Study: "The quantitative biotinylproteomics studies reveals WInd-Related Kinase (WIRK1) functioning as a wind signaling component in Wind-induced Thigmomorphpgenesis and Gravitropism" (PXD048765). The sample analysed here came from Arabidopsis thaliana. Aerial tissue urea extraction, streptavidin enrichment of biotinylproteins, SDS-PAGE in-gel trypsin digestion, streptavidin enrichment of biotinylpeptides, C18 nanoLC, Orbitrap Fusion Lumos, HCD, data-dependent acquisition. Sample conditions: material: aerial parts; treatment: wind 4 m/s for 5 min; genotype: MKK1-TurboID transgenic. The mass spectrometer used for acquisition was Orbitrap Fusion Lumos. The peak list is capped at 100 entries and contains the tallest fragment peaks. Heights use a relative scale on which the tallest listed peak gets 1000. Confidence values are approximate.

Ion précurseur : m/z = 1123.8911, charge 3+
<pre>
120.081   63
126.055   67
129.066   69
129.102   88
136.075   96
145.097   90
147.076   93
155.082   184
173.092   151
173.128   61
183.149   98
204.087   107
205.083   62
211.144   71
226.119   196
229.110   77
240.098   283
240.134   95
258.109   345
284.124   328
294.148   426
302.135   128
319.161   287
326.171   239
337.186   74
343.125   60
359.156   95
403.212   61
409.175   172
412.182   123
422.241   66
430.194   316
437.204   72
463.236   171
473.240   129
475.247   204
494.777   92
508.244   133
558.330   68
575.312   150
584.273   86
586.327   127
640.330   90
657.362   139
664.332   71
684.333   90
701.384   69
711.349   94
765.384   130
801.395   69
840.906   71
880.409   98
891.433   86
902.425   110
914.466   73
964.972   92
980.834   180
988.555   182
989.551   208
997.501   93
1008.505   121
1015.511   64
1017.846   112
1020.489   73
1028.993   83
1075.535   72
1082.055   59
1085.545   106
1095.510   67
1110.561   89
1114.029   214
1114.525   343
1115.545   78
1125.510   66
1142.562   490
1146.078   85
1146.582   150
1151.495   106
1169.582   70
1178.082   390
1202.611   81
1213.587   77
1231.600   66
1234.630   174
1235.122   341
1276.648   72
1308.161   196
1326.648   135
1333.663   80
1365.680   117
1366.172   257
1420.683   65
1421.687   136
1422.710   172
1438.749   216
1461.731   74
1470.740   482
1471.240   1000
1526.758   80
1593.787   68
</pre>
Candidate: ATEQPLDFLAGGLQFTSGGTEQIKDTGVVDM[Oxidation]K (0.99)
Mods: oxidation on M31 | Formula: C146H233N37O52S | Theoretical neutral mass: 3368.6446 Da | Intensity explained: 67% | Bonds covered: 21 of 31 | Source protein: G patch domain-containing protein TGH (TGH, Q8GXN9) | Protein positions: 597-628 | Organism: Arabidopsis thaliana | Observed mass: 3368.651 Da
Assignments:
ion	m/z
imm F	120.081
internal AG	129.066
y1-H2O	129.102
a2	145.097
b2-H2O	155.082
b2	173.092
internal PL-CO	183.149
internal PL	211.144
internal QP	226.119
internal EQ-H2O	240.098
internal EQ	258.109
b3-H2O	284.124
y2	294.148
b3	302.135
internal PLD	326.171
internal TEQ	359.156
y3	409.175
b4-H2O	412.182
b4	430.194
internal PLDF	473.240
y4	508.244
internal PLDFL	586.327
b6	640.330
internal PLDFLA	657.362
y6	664.332
y7-CH4SO	701.384
y7	765.384
y16++	840.906
y8	880.409
y17++	891.433
b8	902.425
y18++	964.972
b9-H2O	997.501
y9	1008.505
b9	1015.511
y19-NH3++	1020.489
y19++	1028.993
y20++	1085.545
y22-CH4SO++	1110.561
y22++	1142.562
y23-CH4SO++	1146.078
y23-CH4SO++ 13C	1146.582
y23++	1178.082
y24-CH4SO++	1202.611
y24++	1234.630
y24++ 13C	1235.122
y25++	1308.161
y26-CH4SO++	1333.663
y26++	1365.680
y26++ 13C	1366.172
b28-H2O++	1422.710
y28-CH4SO++	1438.749
y13-H2O	1461.731
y28++	1470.740
y28++ 13C	1471.240
y15	1593.787